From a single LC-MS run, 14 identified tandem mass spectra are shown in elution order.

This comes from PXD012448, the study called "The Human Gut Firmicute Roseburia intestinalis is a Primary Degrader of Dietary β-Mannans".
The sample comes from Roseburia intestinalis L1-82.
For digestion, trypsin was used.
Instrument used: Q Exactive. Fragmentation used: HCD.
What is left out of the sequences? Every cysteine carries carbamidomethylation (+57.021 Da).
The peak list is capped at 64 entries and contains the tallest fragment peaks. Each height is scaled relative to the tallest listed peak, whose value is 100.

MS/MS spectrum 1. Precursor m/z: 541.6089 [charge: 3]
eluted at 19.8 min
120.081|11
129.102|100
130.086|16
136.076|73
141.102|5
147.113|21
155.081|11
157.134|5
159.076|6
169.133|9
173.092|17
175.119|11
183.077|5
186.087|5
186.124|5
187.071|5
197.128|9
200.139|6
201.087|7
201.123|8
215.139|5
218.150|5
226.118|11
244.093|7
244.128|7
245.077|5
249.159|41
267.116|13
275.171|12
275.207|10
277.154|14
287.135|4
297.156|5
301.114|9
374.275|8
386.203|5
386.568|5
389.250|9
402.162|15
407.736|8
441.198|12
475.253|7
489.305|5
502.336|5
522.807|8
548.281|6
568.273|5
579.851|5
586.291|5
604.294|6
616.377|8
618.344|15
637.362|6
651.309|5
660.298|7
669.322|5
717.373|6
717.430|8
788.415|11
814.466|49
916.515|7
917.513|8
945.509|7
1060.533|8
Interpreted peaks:
147.113	y1 +K
275.207	y2 +K
374.275	y3 +V
489.305	y4 +D
618.344	y5 +E
814.466	y7 +PV
407.736	y7++
945.509	y8 +M
1060.533	y9 +D
277.154	b2 +LY
129.102	y1-H2O
130.086	y1-NH3
586.291	y10-NH3++
660.298	b6-H2O
249.159	a2
287.135	internal-TGQ
301.114	internal-GQD
402.162	internal-TGQD
441.198	internal-PVED
136.076	immonium Y
Best hit: LYTGQDMPVEDVKK, very strong
Chemical formula: C71H115N17O24S; Calculated mass: 1621.8022 Da

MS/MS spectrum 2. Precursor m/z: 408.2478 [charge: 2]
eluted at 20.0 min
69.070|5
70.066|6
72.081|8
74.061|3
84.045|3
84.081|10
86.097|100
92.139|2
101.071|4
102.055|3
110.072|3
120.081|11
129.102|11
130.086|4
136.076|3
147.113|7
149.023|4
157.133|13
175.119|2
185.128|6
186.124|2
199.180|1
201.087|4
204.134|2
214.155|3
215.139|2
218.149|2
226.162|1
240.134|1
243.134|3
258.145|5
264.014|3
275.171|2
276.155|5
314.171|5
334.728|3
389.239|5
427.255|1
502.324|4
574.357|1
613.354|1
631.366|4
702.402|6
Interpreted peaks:
147.113	y1 +K
276.155	y2 +E
389.239	y3 +L
502.324	y4 +I
631.366	y5 +E
702.402	y6 +A
185.128	b2 +IA
314.171	b3 +E
427.255	b4 +I
129.102	y1-H2O
130.086	y1-NH3
258.145	y2-H2O
613.354	y5-H2O
157.133	a2
201.087	internal-AE
215.139	internal-EI-CO
243.134	internal-EI
84.045	immonium E-H2O
84.081	immonium K-NH3
86.097	immonium L/I
102.055	immonium E
Best hit: IAEILEK, very strong
Chemical formula: C37H66N8O12; Calculated mass: 814.4800 Da

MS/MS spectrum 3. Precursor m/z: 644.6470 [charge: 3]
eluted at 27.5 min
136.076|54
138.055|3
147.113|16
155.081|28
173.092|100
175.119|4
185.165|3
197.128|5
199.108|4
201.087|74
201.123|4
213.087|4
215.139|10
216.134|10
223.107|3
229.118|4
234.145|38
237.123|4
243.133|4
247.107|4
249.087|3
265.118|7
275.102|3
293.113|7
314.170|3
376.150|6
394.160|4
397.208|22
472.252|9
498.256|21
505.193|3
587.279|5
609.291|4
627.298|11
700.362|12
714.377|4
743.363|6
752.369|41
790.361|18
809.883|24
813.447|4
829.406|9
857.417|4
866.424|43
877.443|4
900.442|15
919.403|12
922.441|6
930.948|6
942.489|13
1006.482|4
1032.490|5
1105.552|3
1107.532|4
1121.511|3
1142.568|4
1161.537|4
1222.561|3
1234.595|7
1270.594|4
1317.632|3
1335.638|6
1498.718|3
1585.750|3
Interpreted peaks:
147.113	y1 +K
234.145	y2 +S
397.208	y3 +Y
199.108	y3++
498.256	y4 +T
627.298	y5 +E
790.361	y6 +Y
919.403	y7 +E
1032.490	y8 +I
1161.537	y9 +E
752.369	y12++ +SRV
809.883	y13++ +D
866.424	y14++ +L
930.948	y15++ +E
201.087	b2 +AE
314.170	b3 +L
900.442	b8
1142.568	b10 +IE
216.134	y2-H2O
609.291	y5-H2O
743.363	y12-H2O++
857.417	y14-H2O++
922.441	y15-NH3++
173.092	a2
201.123	internal-LD-CO
215.139	internal-EL-CO
229.118	internal-LD
237.123	internal-TY-CO
243.133	internal-EL
247.107	internal-TY-H2O
265.118	internal-TY
275.102	internal-EY-H2O
293.113	internal-EY
376.150	internal-YET-H2O
394.160	internal-YET
472.252	internal-LDSR
136.076	immonium Y
Best hit: AELDSRVEIEYETYSK, very strong
Chemical formula: C84H130N20O32; Calculated mass: 1930.9160 Da; From protein: Glutamate--ammonia ligase, catalytic domain protein (glnA, C7G5D7); Position in protein: 565-580

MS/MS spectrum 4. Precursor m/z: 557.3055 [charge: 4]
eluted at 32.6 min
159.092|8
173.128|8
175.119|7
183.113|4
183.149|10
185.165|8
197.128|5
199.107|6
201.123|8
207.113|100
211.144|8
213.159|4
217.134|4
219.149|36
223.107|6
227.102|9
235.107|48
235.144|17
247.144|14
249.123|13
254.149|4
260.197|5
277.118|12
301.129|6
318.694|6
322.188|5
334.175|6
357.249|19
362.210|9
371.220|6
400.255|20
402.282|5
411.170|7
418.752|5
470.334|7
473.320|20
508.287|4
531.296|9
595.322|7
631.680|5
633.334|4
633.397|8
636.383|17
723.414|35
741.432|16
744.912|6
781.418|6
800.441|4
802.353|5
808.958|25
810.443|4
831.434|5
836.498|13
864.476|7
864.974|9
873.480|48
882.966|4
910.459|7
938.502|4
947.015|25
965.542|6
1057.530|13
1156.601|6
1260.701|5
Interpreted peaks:
402.282	y3 +VRK
473.320	y4 +A
636.383	y5 +Y
318.694	y5++
723.414	y6 +S
362.210	y6++
836.498	y7 +L
418.752	y7++
965.542	y8 +E
1260.701	y11 +PTP
808.958	y14++ +SLR
873.480	y15++ +E
947.015	y16++ +F
631.680	y16+++
235.107	b2 +AY
334.175	b3 +V
800.441	y14-NH3++
864.476	y15-H2O++
864.974	y15-NH3++
938.502	y16-NH3++
207.113	a2
173.128	internal-SL-CO
183.113	internal-SL-H2O
199.107	internal-PT
201.123	internal-SL
219.149	internal-VF-CO
227.102	internal-PE
247.144	internal-VF
249.123	internal-FE-CO
277.118	internal-FE
Best hit: AYVFESLRPTPELSYAVRK, very strong
Chemical formula: C103H160N26O29; Calculated mass: 2225.1845 Da; From protein: Phosphoglucomutase (pgcA_2, C7G8F2); Position in protein: 114-132

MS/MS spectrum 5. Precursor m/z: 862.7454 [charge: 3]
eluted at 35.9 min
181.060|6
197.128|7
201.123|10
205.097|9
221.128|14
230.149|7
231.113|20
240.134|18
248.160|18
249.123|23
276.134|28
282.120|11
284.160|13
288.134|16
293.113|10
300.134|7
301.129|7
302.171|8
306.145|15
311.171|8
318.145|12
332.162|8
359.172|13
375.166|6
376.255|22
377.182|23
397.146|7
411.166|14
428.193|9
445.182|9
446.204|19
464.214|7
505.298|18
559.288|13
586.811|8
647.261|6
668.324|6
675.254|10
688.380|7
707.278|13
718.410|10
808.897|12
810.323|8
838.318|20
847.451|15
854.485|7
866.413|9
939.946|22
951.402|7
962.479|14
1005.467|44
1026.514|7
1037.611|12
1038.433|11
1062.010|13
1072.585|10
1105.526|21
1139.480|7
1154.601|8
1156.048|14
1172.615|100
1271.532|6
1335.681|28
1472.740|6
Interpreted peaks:
248.160	y2 +TK
376.255	y3 +K
505.298	y4 +E
718.410	y6 +NV
847.451	y7 +E
962.479	y8 +D
1172.615	y10 +PI
586.811	y10++
1335.681	y11 +Y
1472.740	y12 +H
808.897	y14++ +GS
866.413	y15++ +D
939.946	y16++ +F
1005.467	y17++ +M
1062.010	y18++ +I
1105.526	y19++ +S
1156.048	y20++ +T
276.134	b3 +AGF
377.182	b4 +T
464.214	b5 +S
230.149	y2-H2O
1154.601	y10-H2O
359.172	b4-H2O
446.204	b5-H2O
559.288	b6-H2O
201.123	internal-SI
205.097	internal-GF
221.128	internal-FT-CO
231.113	internal-FT-H2O
249.123	internal-FT
282.120	internal-GSH
284.160	internal-TSI-H2O
288.134	internal-GFT-H2O
301.129	internal-HY
302.171	internal-TSI
306.145	internal-GFT
332.162	internal-SIM
397.146	internal-DGSH
445.182	internal-GSHY
668.324	internal-PIDENV
Best hit: AGFTSIMFDGSHYPIDENVEKTK, very strong
Chemical formula: C115H172N28O38S; Calculated mass: 2585.2108 Da; From protein: Fructose-1,6-bisphosphate aldolase, class II (fba, C7G5D8); Position in protein: 97-119

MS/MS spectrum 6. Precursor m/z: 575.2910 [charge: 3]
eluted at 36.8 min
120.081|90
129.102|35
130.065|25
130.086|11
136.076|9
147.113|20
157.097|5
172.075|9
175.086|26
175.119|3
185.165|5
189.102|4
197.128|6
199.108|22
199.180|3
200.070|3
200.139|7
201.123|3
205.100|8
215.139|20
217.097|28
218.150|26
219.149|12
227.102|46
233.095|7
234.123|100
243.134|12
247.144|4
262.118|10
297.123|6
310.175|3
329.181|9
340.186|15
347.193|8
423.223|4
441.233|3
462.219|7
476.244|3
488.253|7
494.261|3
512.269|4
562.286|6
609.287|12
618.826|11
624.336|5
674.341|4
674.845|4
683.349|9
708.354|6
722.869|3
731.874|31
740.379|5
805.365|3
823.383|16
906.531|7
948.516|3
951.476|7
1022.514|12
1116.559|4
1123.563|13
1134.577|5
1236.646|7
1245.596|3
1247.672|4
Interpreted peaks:
147.113	y1 +K
218.150	y2 +A
347.193	y3 +E
462.219	y4 +D
609.287	y5 +F
708.354	y6 +V
823.383	y7 +D
951.476	y8 +K
476.244	y8++
1022.514	y9 +A
1123.563	y10 +T
562.286	y10++
1236.646	y11 +L
618.826	y11++
683.349	y12++ +E
731.874	y13++ +P
488.253	y13+++
262.118	b2 +NF
129.102	y1-H2O
130.086	y1-NH3
200.139	y2-H2O
201.123	y2-NH3
329.181	y3-H2O
805.365	y7-H2O
674.341	y12-H2O++
722.869	y13-H2O++
234.123	a2
197.128	internal-LT-H2O
199.108	internal-PE-CO
215.139	internal-LT
219.149	internal-VF-CO
227.102	internal-PE
243.134	internal-EL
247.144	internal-VF
340.186	internal-PEL
441.233	internal-PELT
512.269	internal-PELTA
120.081	immonium F
674.845	y12-H2O++ isotope
Best hit: NFPELTAKDVFDEAK, very strong
Chemical formula: C78H118N18O26; Calculated mass: 1722.8465 Da

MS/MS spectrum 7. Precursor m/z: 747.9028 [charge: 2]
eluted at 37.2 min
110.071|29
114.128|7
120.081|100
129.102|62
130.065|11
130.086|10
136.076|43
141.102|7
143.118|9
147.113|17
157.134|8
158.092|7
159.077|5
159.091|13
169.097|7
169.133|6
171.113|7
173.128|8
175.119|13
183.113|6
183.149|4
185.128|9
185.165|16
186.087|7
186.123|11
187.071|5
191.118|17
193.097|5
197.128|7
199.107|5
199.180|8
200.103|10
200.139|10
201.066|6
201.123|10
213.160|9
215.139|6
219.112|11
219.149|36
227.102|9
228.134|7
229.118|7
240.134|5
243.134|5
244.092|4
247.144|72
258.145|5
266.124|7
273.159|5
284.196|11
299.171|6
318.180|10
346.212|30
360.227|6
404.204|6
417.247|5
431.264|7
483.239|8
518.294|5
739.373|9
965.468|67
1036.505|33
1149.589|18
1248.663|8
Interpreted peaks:
175.119	y1 +R
739.373	y7
965.468	y9 +PE
483.239	y9++
1036.505	y10 +A
1149.589	y11 +I
1248.663	y12 +V
247.144	b2 +VF
346.212	b3 +V
158.092	y1-NH3
219.149	a2
141.102	internal-AP-CO
157.134	internal-IA-CO
169.097	internal-AP
185.128	internal-IA
185.165	internal-VI-CO
199.107	internal-PE-CO
213.160	internal-VI
227.102	internal-PE
284.196	internal-VIA
360.227	internal-FVI
431.264	internal-FVIA
120.081	immonium F
136.076	immonium Y
Best hit: VFVIAPESTYGVGR, strong
Chemical formula: C69H107N17O20; Calculated mass: 1493.7878 Da; From protein: Phospholipase, patatin family (RIL182_03864, C7G5Q7); Position in protein: 238-251

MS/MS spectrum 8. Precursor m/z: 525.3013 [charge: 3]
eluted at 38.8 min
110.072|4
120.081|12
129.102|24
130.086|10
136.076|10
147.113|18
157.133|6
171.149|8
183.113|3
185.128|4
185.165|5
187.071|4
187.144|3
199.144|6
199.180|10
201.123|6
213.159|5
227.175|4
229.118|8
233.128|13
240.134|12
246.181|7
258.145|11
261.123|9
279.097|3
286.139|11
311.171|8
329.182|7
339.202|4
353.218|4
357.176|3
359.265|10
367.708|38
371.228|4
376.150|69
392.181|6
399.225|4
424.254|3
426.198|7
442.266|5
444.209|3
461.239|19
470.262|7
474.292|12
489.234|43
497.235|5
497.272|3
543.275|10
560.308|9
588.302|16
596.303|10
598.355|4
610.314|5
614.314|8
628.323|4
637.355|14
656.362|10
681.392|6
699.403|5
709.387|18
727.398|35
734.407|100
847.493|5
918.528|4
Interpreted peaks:
147.113	y1 +K
246.181	y2 +V
359.265	y3 +L
474.292	y4 +D
637.355	y5 +Y
734.407	y6 +P
367.708	y6++
847.493	y7 +I
424.254	y7++
918.528	y8 +A
258.145	b2 +EK
444.209	b4 +GE
543.275	b5 +V
656.362	b6 +L
727.398	b7 +A
129.102	y1-H2O
130.086	y1-NH3
240.134	b2-H2O
426.198	b4-H2O
709.387	b7-H2O
699.403	a7
157.133	internal-LA-CO
185.128	internal-LA
185.165	internal-VL-CO
187.071	internal-GE
201.123	internal-EV-CO
213.159	internal-VL
229.118	internal-EV
233.128	internal-PY-CO
261.123	internal-PY
279.097	internal-YD
286.139	internal-GEV
376.150	internal-PYD
392.181	internal-YDL
399.225	internal-GEVL
489.234	internal-IPYD
588.302	internal-PYDLV
136.076	immonium Y
Best hit: EKGEVLAIPYDLVK, very strong
Chemical formula: C73H120N16O22; Calculated mass: 1572.8763 Da; From protein: Efflux system component YknX (yknX_2, C7GAC9); Position in protein: 361-374

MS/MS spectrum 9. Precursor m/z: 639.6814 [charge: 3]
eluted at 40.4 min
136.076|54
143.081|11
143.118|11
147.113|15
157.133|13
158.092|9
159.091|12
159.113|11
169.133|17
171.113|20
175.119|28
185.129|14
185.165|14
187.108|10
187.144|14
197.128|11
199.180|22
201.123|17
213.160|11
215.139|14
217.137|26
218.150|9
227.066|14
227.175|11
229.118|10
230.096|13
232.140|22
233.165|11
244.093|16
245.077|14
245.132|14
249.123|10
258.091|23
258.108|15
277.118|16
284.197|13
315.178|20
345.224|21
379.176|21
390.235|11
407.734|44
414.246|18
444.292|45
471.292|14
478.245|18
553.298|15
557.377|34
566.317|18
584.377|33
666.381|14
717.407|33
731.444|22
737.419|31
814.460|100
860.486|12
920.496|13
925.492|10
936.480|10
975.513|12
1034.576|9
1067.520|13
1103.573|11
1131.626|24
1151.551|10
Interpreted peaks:
175.119	y1 +R
232.140	y2 +G
345.224	y3 +I
444.292	y4 +V
557.377	y5 +I
717.407	y6 +C
814.460	y7 +P
407.734	y7++
471.292	b5
584.377	b6 +L
731.444	b7 +F
860.486	b8 +E
975.513	b9 +D
1103.573	b10 +Q
158.092	y1-NH3
925.492	y8-NH3
Best hit: KALSALFEDQPCIVIGR, very strong
Chemical formula: C85H141N23O25S; Calculated mass: 1916.0190 Da; From protein: Cytidylate kinase (cmk_7, C7G862); Position in protein: 77-93

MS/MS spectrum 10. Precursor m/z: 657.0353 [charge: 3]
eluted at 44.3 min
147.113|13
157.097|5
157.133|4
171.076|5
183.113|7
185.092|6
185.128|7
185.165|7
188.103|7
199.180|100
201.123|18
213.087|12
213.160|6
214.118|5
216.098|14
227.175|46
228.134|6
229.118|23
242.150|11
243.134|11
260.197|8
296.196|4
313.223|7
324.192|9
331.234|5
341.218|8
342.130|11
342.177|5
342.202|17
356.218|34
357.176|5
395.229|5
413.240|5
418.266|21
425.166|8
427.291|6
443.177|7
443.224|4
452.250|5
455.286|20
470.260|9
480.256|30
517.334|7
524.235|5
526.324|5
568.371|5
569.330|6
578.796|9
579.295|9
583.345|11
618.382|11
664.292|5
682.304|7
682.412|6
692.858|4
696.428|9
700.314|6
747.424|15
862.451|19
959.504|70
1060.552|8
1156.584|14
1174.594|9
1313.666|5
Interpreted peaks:
147.113	y1 +K
260.197	y2 +I
331.234	y3 +A
418.266	y4 +S
517.334	y5 +V
618.382	y6 +T
747.424	y7 +E
862.451	y8 +D
959.504	y9 +P
480.256	y9++
1060.552	y10 +T
1174.594	y11 +N
227.175	b2 +LI
356.218	b3 +E
455.286	b4 +V
568.371	b5 +I
696.428	b7 +AG
313.223	y3-H2O
201.123	y4-NH3++
1156.584	y11-H2O
578.796	y11-H2O++
1313.666	y13-NH3
692.858	y14-NH3++
199.180	a2
427.291	a4
157.097	internal-GV
157.133	internal-IA-CO
185.092	internal-PD-CO
185.128	internal-IA
185.165	internal-VI-CO
188.103	internal-NT-CO
213.087	internal-PD
213.160	internal-VI
214.118	internal-VN
216.098	internal-NT
228.134	internal-AGV
229.118	internal-EV
242.150	internal-IAG
243.134	internal-IE
324.192	internal-IEV-H2O
341.218	internal-VIAG
342.130	internal-PDE
342.177	internal-AGVN
342.202	internal-IEV
413.240	internal-EVIA
443.177	internal-TPDE
579.295	y11-H2O++ isotope
Best hit: LIEVIAGVNTPDETVSAIK, very strong
Chemical formula: C87H149N21O30; Calculated mass: 1968.0779 Da

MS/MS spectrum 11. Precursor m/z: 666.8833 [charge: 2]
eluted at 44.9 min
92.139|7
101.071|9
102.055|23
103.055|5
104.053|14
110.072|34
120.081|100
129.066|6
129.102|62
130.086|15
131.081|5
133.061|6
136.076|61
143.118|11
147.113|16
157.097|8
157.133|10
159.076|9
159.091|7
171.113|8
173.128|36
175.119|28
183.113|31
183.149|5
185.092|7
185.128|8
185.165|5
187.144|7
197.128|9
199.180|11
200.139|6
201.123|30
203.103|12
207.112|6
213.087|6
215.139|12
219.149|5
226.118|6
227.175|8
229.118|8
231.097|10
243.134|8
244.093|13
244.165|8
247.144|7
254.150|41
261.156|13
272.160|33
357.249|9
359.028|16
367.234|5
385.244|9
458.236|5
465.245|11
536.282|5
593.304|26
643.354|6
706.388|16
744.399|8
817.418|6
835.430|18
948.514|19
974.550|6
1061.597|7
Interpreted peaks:
147.113	y1 +K
261.156	y2 +N
465.245	y4 +GF
536.282	y5 +A
593.304	y6 +G
706.388	y7 +L
835.430	y8 +E
948.514	y9 +L
1061.597	y10 +L
201.123	b2 +IS
272.160	b3 +A
385.244	b4 +L
129.102	y1-H2O
130.086	y1-NH3
817.418	y8-H2O
183.113	b2-H2O
254.150	b3-H2O
367.234	b4-H2O
173.128	a2
244.165	a3
357.249	a4
101.071	internal-GA-CO
129.066	internal-GA
131.081	internal-SA-CO
143.118	internal-LG-CO
157.133	internal-AL-CO
159.076	internal-SA
171.113	internal-LG
185.128	internal-AL
199.180	internal-LL-CO
215.139	internal-LE-CO
227.175	internal-LL
243.134	internal-LE
102.055	immonium E
120.081	immonium F
Best hit: ISALLELGAGFNK, very strong
Chemical formula: C61H101N15O18; Calculated mass: 1331.7449 Da; From protein: ABC transporter, ATP-binding protein (tagH_3, C7G9E4); Position in protein: 91-103

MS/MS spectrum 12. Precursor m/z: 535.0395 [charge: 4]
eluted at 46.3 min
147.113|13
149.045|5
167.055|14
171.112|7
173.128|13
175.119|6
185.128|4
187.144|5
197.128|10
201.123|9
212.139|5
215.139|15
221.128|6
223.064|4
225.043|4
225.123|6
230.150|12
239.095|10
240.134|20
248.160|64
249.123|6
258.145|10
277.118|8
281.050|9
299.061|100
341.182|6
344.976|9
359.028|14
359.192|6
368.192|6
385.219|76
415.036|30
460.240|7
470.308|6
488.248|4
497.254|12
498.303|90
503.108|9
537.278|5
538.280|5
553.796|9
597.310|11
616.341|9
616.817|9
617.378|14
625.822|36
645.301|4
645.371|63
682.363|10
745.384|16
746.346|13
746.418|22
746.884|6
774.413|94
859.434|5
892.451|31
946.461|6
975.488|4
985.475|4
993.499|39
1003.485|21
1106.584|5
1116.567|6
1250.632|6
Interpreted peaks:
147.113	y1 +K
248.160	y2 +T
460.240	y4 +PD
616.341	y5 +R
745.384	y6 +E
892.451	y7 +F
993.499	y8 +T
497.254	y8++
1106.584	y9 +L
553.796	y9++
597.310	y10++ +S
1250.632	y11 +G
625.822	y11++
682.363	y12++ +L
746.884	y13++ +E
385.219	b3 +RLD
498.303	b4 +L
645.371	b5 +F
774.413	b6 +E
230.150	y2-H2O
975.488	y8-H2O
488.248	y8-H2O++
616.817	y11-H2O++
368.192	b3-NH3
470.308	a4
617.378	a5
746.418	a6
171.112	internal-LG
173.128	internal-SL-CO
187.144	internal-LT-CO
197.128	internal-LT-H2O
201.123	internal-SL
215.139	internal-LT
221.128	internal-TF-CO
240.134	internal-LGS-H2O
249.123	internal-TF
258.145	internal-LGS
277.118	internal-FE
359.192	internal-GSLT
Best hit: RLDLFELGSLTFERPDTK, very strong
Chemical formula: C96H153N25O30; Calculated mass: 2136.1215 Da

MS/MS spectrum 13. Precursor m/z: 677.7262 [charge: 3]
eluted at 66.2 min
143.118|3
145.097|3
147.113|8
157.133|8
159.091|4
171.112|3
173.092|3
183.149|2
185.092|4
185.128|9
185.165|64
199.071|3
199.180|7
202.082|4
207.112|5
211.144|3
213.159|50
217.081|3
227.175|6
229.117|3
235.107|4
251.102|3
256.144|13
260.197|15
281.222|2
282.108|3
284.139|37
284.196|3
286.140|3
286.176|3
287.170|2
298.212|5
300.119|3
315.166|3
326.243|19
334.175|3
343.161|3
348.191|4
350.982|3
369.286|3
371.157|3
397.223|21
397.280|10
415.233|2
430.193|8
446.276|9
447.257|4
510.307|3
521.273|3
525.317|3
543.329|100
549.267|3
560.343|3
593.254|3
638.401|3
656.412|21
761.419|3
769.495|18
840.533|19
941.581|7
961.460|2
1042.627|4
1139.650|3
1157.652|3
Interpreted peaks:
147.113	y1 +K
260.197	y2 +L
446.276	y3 +W
543.329	y4 +P
656.412	y5 +I
769.495	y6 +I
840.533	y7 +A
941.581	y8 +T
1042.627	y9 +T
1157.652	y10 +D
213.159	b2 +VI
326.243	b3 +L
397.280	b4 +A
560.343	b5 +Y
761.419	b8 +SGG
525.317	y4-H2O
1139.650	y10-H2O
185.165	a2
369.286	a4
143.118	internal-GL-CO
145.097	internal-TA-CO
157.133	internal-LA-CO
171.112	internal-GL
173.092	internal-TA
183.149	internal-IP-CO
185.128	internal-LA
199.071	internal-DT-H2O
199.180	internal-IL-CO
202.082	internal-SGG
207.112	internal-AY-CO
211.144	internal-IP
217.081	internal-DT
227.175	internal-IL
229.117	internal-LD
235.107	internal-AY
251.102	internal-YS
256.144	internal-PW-CO
284.139	internal-PW
286.140	internal-GLD
286.176	internal-TAI
298.212	internal-ILA
315.166	internal-SGGL
343.161	internal-GGLD
348.191	internal-LAY
397.223	internal-IPW
510.307	internal-IIPW
159.091	immonium W
Best hit: VILAYSGGLDTTAIIPWLK, very strong
Chemical formula: C97H155N21O26; Calculated mass: 2030.1452 Da; From protein: Argininosuccinate synthase (argG, C7GEI5); Position in protein: 5-23

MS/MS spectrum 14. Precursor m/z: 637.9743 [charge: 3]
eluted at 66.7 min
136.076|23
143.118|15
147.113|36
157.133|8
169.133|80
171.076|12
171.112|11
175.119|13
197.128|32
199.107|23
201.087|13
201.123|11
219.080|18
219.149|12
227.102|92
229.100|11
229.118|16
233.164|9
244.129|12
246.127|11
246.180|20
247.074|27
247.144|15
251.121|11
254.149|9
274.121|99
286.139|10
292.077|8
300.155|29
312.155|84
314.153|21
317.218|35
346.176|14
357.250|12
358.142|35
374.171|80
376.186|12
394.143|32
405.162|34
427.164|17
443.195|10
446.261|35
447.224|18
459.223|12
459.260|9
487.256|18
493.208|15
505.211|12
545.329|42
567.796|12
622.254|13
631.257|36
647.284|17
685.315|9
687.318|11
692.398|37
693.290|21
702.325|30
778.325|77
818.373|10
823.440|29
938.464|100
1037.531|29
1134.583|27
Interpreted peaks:
147.113	y1 +K
246.180	y2 +V
317.218	y3 +A
446.261	y4 +E
545.329	y5 +V
692.398	y6 +F
823.440	y7 +M
938.464	y8 +D
1037.531	y9 +V
1134.583	y10 +P
567.796	y10++
274.121	b2 +LC
405.162	b3 +M
631.257	b5 +PE
778.325	b6 +F
246.127	a2
300.155	internal-VEA
312.155	internal-PVD
358.142	internal-MPE
374.171	internal-PEF
376.186	internal-FVE
394.143	internal-DMF
443.195	internal-PVDM
447.224	internal-FVEA
459.223	internal-FPVD
493.208	internal-VDMF
505.211	internal-MPEF
685.315	internal-PEFPVD
Best hit: LCMPEFPVDMFVEAVK, very strong
Chemical formula: C87H134N18O24S3; Calculated mass: 1910.8981 Da